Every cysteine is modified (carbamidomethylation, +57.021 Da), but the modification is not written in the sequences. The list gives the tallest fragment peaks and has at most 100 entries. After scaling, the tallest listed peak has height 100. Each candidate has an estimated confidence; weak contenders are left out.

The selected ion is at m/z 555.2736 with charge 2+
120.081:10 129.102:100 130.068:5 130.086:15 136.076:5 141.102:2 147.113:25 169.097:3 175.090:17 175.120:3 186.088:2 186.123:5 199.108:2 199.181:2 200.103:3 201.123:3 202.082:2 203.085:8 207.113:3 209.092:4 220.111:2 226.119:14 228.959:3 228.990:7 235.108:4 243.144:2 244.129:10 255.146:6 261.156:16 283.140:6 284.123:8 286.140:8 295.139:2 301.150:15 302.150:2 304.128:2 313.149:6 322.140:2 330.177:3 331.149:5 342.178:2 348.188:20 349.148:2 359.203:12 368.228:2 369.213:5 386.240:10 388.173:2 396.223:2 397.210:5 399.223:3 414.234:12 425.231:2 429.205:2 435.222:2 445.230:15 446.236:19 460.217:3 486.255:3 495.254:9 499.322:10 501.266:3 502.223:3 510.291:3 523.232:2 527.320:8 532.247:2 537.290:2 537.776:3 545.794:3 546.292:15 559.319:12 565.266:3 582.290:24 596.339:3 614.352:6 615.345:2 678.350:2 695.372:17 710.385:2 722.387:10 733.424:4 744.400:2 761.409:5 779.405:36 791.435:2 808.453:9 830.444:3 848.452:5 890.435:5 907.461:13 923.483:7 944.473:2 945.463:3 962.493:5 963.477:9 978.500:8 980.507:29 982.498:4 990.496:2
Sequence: MAQGYLSPSR
How sure: secure
Modified residues: none
Calculated monoisotopic mass: 1108.5335 Da
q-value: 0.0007
Neutral mass: 1108.533 Da
Fragment annotation: 175.120 -> y1; 359.203 -> y3; 446.236 -> y4; 559.319 -> y5; 722.387 -> y6; 779.405 -> y7; 907.461 -> y8; 978.500 -> y9; 203.085 -> b2; 331.149 -> b3; 342.178 -> y3-NH3; 429.205 -> y4-NH3; 890.435 -> y8-NH3; 445.230 -> y8-H2O^2+; 175.090 -> a2; 349.148 -> internal QGY; 136.076 -> immonium Y

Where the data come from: For digestion, trypsin was used. Instrument: Orbitrap Exploris 480 (fragmentation by HCD).